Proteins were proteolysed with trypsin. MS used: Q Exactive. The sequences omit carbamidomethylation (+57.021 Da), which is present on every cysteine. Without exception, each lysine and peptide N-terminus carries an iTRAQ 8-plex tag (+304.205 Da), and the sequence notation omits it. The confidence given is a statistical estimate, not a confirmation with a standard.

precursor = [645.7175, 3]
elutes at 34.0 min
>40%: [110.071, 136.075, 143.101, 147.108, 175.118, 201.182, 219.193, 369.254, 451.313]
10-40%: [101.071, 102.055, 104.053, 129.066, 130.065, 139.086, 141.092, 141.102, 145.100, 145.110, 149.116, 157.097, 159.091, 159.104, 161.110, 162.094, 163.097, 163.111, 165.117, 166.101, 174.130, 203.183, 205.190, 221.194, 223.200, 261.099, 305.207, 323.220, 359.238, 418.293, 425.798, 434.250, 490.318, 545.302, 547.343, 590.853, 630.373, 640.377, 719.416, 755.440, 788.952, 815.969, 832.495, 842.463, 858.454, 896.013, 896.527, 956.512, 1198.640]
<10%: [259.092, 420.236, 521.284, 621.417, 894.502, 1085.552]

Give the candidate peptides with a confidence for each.
KLENSPLGEALR, probability 0.99

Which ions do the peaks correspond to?
y1 (175.12) | y3 (359.24) | y5 (545.30) | y7 (755.44) | y8 (842.46) | y9 (956.51) | y10 (1085.55) | y11 (1198.64) | b1^2 (369.25) | b2^2 (425.80) | b3^2 (490.32) | b4^2 (547.34) | b5^2 (590.85) | b9^2 (788.95) | y6-H2O (640.38) | b6-H2O^2 (630.37) | b10-NH3^2 (815.97) | imm. E (102.06)